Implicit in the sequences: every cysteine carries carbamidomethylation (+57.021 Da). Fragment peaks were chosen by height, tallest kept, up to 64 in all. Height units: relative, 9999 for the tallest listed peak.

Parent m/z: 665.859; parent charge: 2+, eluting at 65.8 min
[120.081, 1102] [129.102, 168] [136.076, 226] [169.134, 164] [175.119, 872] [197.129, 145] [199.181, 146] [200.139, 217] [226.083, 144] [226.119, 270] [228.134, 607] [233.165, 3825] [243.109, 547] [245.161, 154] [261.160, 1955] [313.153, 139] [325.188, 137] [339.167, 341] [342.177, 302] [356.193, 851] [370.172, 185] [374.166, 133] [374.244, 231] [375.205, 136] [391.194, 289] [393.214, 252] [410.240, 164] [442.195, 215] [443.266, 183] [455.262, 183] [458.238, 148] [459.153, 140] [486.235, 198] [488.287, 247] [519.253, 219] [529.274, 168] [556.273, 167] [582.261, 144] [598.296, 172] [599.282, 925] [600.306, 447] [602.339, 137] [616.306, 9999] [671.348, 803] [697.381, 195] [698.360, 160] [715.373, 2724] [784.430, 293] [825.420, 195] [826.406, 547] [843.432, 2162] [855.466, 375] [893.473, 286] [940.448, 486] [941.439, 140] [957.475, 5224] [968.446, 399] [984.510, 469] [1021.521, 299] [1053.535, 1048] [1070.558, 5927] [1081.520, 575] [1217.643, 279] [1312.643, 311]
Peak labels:
y1 +R	175.119
y3 +SE	391.194
y4 +Q	519.253
y5 +P	616.306
y6 +V	715.373
y7 +Q	843.432
y8 +N	957.475
y9 +L	1070.558
b2 +FI	261.160
b3 +L	374.244
b4 +N	488.287
y3-NH3	374.166
y5-H2O	598.296
y5-NH3	599.282
y7-H2O	825.420
y7-NH3	826.406
y8-NH3	940.448
y9-NH3	1053.535
a2	233.165
VP-CO internal	169.134
VP internal	197.129
LN-CO internal	200.139
PQ internal	226.119
LN internal	228.134
NQ internal	243.109
PQS internal	313.153
QVP internal	325.188
NQV internal	342.177
LNQ internal	356.193
PQSE internal	442.195
LNQV internal	455.262
imm. F	120.081
Possible sequences: {"FILNQVPQSER": "very high"}
Modified residues: none | Molecular formula: C59H95N17O18 | Calculated monoisotopic mass: 1329.7041 Da | Share of listed intensity explained: 84% | Bond coverage: 8 of 10

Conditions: Recorded for this sample: organism: Cuerna striata; material: spermatostyles (pooled from several males); extract: SDS-PAGE gel slice, in-gel tryptic digest; fraction: gel slice 2. For digestion, trypsin was used. Spectra were acquired on Orbitrap Fusion Lumos.